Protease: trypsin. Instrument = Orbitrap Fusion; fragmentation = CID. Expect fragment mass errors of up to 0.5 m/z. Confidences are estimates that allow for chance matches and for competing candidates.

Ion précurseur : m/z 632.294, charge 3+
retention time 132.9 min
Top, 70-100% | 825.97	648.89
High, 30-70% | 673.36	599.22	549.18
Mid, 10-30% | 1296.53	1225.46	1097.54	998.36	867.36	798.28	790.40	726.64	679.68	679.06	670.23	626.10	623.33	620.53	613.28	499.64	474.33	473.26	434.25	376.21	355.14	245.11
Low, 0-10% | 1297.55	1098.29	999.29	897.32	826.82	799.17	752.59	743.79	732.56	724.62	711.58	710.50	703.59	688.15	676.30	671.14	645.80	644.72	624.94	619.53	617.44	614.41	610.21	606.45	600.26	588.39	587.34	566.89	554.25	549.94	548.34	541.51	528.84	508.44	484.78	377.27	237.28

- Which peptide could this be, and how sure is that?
  [TMT6plex]-GC[Carbamidomethyl]YWAMVQAPADAPE
Confidence in the match: 0.99
Alternatives: none in contention

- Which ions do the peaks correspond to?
  b13²⁺	825.97
b9²⁺	648.89
b7²⁺	549.18
y6	599.22
y2	245.11
y8	798.28
b9	1296.53
b6²⁺	499.64
y7	670.23
b12²⁺	790.40
b8²⁺	613.28
b6	998.36
b8	1225.46
b5²⁺	434.25
b7	1097.54
b5	867.36
y7 isotope	671.14
y8 isotope	799.17
y6 isotope	600.26
b3	610.21
b9 isotope	1297.55
y9	897.32
b6 isotope	999.29

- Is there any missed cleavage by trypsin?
  It has none.

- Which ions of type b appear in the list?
  b3, b5, b6, b7, b8, b9, b12 and b13.